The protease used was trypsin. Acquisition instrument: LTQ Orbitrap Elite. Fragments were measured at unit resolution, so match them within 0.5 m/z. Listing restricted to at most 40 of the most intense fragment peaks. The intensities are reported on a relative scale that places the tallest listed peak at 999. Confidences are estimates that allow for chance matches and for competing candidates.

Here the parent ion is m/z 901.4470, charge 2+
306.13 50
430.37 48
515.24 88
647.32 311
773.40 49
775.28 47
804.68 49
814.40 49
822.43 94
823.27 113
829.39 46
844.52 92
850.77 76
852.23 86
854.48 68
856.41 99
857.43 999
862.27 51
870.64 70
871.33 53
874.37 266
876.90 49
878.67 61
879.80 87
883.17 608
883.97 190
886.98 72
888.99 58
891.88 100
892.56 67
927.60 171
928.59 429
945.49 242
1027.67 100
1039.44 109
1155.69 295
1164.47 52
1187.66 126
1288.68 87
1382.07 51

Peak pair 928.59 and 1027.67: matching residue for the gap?
Gap: 99.08 | Match: valine (V) | Residue mass: 99.07

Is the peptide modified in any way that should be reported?
Yes (carbamidomethylation on C7).

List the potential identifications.
TAEVLTC(+57.02)VAPLPEDMR
Match confidence: 0.99

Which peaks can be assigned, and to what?
ion	m/z
y2	306.13
y5	647.32
b7	775.28
b8-H2O	856.41
y7	857.43
b8	874.37
precursor-H2O^2	892.56
b9-H2O	927.60
y8	928.59
b9	945.49
y9	1027.67
b11	1155.69
y10	1187.66
y11	1288.68

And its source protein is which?
Pseudouridine synthase RsuA/RluA-like domain-containing protein (Tb03.30P12.1220, Q57Z98), residues 804 to 819.

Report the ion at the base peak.
The m/z 857.43 peak is y7, meaning the last 7 residues (PLPEDMR), charge 1+.